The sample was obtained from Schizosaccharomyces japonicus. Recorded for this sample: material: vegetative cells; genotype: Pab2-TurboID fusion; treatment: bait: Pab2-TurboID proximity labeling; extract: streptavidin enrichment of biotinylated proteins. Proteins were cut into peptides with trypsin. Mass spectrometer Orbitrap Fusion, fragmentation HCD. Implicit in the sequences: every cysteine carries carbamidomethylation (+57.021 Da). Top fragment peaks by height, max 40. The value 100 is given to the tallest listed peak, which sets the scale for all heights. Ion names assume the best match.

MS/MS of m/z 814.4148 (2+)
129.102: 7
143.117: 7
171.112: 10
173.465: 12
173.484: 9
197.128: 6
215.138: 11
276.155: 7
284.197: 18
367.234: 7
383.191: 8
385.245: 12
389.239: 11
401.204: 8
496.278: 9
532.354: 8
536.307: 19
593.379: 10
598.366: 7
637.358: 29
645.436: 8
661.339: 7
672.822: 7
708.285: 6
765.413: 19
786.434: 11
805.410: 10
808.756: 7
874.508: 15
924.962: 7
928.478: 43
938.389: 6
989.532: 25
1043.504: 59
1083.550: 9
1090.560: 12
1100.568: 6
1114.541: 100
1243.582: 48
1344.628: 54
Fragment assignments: y1-H2O+ 129.10, a2+ 143.12, b2+ 171.11, internal IT-H2O 197.13, internal IT 215.14, y2+ 276.16, b3+ 284.20, b4-H2O+ 367.23, b4+ 385.25, y3+ 389.24, b5-H2O+ 496.28, y4+ 536.31, y5+ 637.36, y11++ 672.82, y6+ 765.41, prec-H2O++ 805.41, y7+ 928.48, y8+ 1043.50, y9+ 1114.54, y10+ 1243.58, y11+ 1344.63
Proposed peptide: GLITEADYQTFIEK, firm, 99%
Precursor error: +0.6 ppm | Bond coverage: 11 of 13 | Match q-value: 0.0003 | Protein: 5-methyltetrahydropteroyltriglutamate--homocysteine S-methyltransferase (met26, B6K226) | Organism: Schizosaccharomyces japonicus